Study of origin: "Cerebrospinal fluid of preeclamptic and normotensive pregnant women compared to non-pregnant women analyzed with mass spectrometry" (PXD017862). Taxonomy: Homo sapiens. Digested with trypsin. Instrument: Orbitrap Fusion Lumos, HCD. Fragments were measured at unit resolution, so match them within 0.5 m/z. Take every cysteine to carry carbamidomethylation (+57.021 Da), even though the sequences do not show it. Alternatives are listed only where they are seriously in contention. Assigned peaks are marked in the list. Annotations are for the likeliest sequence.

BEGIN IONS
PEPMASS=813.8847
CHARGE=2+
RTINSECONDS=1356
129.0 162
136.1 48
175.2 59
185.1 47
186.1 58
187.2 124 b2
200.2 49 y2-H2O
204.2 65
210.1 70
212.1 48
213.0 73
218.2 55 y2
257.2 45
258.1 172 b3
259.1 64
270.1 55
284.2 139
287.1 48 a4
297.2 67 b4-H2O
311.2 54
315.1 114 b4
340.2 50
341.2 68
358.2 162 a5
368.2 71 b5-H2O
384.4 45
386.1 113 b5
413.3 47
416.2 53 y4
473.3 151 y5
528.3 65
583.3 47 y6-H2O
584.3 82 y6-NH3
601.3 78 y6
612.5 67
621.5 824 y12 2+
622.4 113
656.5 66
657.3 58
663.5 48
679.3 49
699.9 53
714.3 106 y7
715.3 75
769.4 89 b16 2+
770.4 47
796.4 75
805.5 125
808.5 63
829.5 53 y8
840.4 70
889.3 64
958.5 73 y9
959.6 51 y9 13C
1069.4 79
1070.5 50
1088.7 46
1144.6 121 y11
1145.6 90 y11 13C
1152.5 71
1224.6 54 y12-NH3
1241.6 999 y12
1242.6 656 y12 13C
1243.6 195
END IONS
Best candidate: GEAGAPGEEDIQGPTKA, secure, 99%
Calculated mass: 1625.7533 Da | Error: +1.0 ppm | Intensity explained: 63% | Bond coverage: 13 of 16 | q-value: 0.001 | Protein: Secretogranin-1 (CHGB, P05060) | Location: 102-118 | Species: Homo sapiens | Precursor neutral mass: 1625.755 Da | Termini: one end was not made by the enzyme | Order taken from the database: G1-E2, G7-E8, P14-T15